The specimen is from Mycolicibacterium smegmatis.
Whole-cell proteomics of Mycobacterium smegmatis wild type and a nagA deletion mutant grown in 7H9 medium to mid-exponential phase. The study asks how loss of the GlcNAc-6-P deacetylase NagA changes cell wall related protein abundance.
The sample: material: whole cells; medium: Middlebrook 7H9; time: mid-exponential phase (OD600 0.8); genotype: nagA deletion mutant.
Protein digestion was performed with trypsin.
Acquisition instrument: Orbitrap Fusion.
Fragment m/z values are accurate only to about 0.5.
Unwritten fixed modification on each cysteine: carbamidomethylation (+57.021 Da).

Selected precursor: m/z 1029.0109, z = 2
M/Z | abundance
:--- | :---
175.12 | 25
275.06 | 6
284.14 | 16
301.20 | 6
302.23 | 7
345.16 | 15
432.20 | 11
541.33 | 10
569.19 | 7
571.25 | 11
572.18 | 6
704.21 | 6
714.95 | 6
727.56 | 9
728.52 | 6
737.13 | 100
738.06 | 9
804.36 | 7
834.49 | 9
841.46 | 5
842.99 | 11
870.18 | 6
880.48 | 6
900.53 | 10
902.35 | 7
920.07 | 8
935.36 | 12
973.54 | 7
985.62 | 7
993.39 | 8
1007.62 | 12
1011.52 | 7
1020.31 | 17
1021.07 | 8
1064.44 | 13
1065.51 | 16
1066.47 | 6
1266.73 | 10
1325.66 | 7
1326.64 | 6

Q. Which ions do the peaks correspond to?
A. 175.12 y1 +R, 345.16 y3 +GI, 571.25 y5 +PE, 727.56 y6 +R, 985.62 y8 +EE, 737.13 y13^2, 842.99 y15^2 +PD, 935.36 y17^2 +IA, 302.23 b3 +STI, 284.14 b3-18, 1020.31 p-18^2

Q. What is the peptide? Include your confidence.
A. STIAPDGTVTEEERPEGIR (near certain)

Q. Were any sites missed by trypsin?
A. No site was missed.

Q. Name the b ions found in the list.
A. b3.

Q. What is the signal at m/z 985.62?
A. The ion y8 accounts for m/z 985.62: the last 8 residues (EERPEGIR), charge 1+.